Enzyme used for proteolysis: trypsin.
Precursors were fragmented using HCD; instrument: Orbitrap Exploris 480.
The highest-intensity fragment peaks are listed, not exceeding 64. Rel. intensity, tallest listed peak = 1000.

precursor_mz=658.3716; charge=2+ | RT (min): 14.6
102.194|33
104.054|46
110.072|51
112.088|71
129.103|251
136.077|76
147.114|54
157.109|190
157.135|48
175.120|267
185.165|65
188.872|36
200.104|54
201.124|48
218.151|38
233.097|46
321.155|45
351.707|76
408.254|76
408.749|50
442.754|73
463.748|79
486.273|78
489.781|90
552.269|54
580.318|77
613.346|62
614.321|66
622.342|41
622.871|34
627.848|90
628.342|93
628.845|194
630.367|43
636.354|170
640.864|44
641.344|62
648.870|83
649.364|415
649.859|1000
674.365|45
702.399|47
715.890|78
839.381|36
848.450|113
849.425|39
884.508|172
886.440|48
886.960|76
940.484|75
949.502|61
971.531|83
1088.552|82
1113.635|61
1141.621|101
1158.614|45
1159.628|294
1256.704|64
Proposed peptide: RPLTPHLYYR (prob. 0.99)
Modified residues: none
Molecular formula: C62H94N18O14
Bonds covered: 7 of 9
Residues the ladder does not order: P2-L3, P5-H6
Interpreted peaks: y1 (175.120); y6 (848.450); y7 (949.502); y9 (1159.628); y9^2 (580.318); b6 (702.399); b6^2 (351.707); b7^2 (408.254); b8^2 (489.781); b9 (1141.621); y1-H2O (157.109); y2-NH3 (321.155); prec-H2O^2 (649.364); prec-NH3^2 (649.859); imm(H) (110.072); imm(R-NH3) (112.088); imm(Y) (136.077)